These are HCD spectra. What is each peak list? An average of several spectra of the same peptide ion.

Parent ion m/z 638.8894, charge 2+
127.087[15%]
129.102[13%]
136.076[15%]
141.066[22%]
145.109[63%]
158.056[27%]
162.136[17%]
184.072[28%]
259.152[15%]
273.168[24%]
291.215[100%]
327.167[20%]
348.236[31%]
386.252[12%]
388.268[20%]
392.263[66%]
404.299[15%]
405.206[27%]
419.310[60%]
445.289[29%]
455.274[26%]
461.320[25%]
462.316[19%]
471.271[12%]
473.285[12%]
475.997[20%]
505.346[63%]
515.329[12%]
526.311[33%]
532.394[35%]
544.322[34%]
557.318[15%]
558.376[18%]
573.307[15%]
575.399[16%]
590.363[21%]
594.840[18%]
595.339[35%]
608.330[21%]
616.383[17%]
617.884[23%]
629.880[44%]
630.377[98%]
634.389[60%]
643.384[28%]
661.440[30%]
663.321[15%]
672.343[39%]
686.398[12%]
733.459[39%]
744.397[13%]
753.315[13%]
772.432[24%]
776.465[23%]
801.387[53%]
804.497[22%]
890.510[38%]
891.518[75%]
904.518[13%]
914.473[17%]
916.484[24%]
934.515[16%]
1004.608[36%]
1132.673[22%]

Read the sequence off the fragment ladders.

Neutral mass 1275.764 Da (precursor m/z 638.8894, 2+).

We read the y series from the C-terminus, starting from water plus a proton (19.018):
y1 291.215: +272.197 = K(+144.10)
y2 392.263: +101.048 = T
y3 505.346: +113.083 = L/I
y4 634.389: +129.043 = E
y5 733.459: +99.070 = V
y6 804.497: +71.038 = A
y7 891.518: +87.021 = S
y8 1004.608: +113.090 = L/I
Remaining mass between the last y ion and MH+: 272.16 = Q with the terminal +144.10

b ions in order from the N-terminus, measured from a proton (1.007):
b1 273.168: +272.161 = Q with the terminal +144.10
b2 386.252: +113.084 = L/I
b3 473.285: +87.033 = S
b4 544.322: +71.037 = A
b5 643.384: +99.062 = V
b6 772.432: +129.048 = E
From the last b ion up to MH+ less water: 486.33 = unidentified residues

Sequence matched: (+144.10)-QLSAVELTK(+144.10) (theoretical mass 1275.764 Da). These steps cannot tell L from I.

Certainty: 99%
Annotated peaks: 291.215 -> y1+ | 392.263 -> y2+ | 505.346 -> y3+ | 634.389 -> y4+ | 733.459 -> y5+ | 804.497 -> y6+ | 891.518 -> y7+ | 1004.608 -> y8+ | 273.168 -> b1+ | 386.252 -> b2+ | 473.285 -> b3+ | 544.322 -> b4+ | 643.384 -> b5+ | 772.432 -> b6+ | 616.383 -> y4-H2O+ | 455.274 -> b3-H2O+ | 526.311 -> b4-H2O+ | 445.289 -> a3+ | 629.880 -> prec-H2O++ | 630.377 -> prec-NH3++ | 145.109 -> intact tag